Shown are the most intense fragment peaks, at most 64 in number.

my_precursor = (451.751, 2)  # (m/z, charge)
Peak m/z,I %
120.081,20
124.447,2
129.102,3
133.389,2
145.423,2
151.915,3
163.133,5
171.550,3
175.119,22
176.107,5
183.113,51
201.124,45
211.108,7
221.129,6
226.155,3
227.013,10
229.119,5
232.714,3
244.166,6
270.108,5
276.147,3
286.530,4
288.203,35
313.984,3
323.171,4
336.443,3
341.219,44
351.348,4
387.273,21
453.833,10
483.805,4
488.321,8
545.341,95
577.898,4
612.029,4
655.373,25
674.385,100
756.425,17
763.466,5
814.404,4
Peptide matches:
* EVEGTVLR: 99%
Elemental formula: C38H67N11O14
Share of listed intensity explained: 59%
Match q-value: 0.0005
Residues whose order the peaks leave open: E1-V2
Labelled peaks: 175.119 [y1], 201.124 [a2], 211.108 [b2-H2O], 229.119 [b2], 288.203 [y2], 387.273 [y3], 488.321 [y4], 545.341 [y5], 674.385 [y6], 756.425 [y7-NH3]

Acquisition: The sample was prepared from Arabidopsis thaliana. Sample conditions: strain: Col-0; extract: anti-YFP co-immunoprecipitate. Proteolytic enzyme: trypsin. The data come from Q Exactive. Where isotope peaks gave a fragment's charge, it was converted to its singly charged m/z.